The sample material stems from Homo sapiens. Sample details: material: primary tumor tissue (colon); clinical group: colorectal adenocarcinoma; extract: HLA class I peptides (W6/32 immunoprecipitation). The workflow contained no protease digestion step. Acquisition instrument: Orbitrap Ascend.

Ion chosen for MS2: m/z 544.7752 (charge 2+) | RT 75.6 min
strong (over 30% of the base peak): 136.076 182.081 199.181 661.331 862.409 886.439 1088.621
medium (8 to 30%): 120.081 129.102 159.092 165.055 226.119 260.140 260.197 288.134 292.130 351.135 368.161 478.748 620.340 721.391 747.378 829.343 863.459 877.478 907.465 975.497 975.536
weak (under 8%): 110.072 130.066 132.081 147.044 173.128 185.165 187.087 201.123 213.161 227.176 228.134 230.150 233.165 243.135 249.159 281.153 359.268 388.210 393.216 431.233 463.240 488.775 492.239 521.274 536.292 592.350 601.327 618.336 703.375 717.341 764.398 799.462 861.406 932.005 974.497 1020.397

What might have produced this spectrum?
TKYQVTWY (99%)

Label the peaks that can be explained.
136.076 = immonium Y; 159.092 = immonium W; 182.081 = y1; 230.150 = b2; 368.161 = y2; 393.216 = b3; 521.274 = b4; 592.350 = a5; 620.340 = b5; 703.375 = b6-H2O; 721.391 = b6; 907.465 = b7

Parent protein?
DNA dC->dU-editing enzyme APOBEC-3C (APOBEC3C, Q9NRW3), residues 84 to 91.

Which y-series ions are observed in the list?
y1 and y2.

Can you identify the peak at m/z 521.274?
m/z 521.274 is labelled b4, which refers to the first 4 residues (TKYQ), charge 1+.

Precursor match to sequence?
m/z calculated: 544.7742. Resulting error: +1.8 ppm.